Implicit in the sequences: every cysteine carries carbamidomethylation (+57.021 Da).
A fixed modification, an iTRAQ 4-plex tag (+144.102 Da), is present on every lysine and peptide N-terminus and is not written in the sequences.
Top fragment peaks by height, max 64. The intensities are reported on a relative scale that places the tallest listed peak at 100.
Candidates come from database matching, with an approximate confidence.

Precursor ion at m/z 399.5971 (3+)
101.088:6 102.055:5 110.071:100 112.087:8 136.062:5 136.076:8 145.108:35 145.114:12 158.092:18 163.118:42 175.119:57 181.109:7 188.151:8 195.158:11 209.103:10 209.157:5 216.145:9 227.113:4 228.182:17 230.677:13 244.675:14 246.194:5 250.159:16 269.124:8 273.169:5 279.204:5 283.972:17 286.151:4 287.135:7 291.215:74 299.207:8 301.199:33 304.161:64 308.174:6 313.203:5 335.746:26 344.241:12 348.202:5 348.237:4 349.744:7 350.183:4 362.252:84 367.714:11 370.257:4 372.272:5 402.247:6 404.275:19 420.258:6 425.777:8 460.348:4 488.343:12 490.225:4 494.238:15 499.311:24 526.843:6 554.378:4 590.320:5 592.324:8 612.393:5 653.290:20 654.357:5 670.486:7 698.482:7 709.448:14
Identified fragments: 110.07: imm. H, 145.11: tag ion, 188.15: a1, 216.15: b1, 244.68: b2^2, 250.16: y3^2, 291.22: y1, 344.24: y2-18, 348.20: internal PLH, 349.74: b4^2, 362.25: y2, 460.35: a2, 488.34: b2, 499.31: y3, 612.39: y4, 670.49: a4, 698.48: b4, 709.45: y5
Proposed peptide: AKPLHAK, secure, 99%
Modifications: only the fixed ones | Molecular formula: C47[13C]9H97N14[15N]3O11 | Precursor mass error: -6.0 ppm | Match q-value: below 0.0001 | Stretches of unproven order: none

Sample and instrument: Sample source (organism): Mus musculus. The digestion used trypsin. Source instrument: Q Exactive.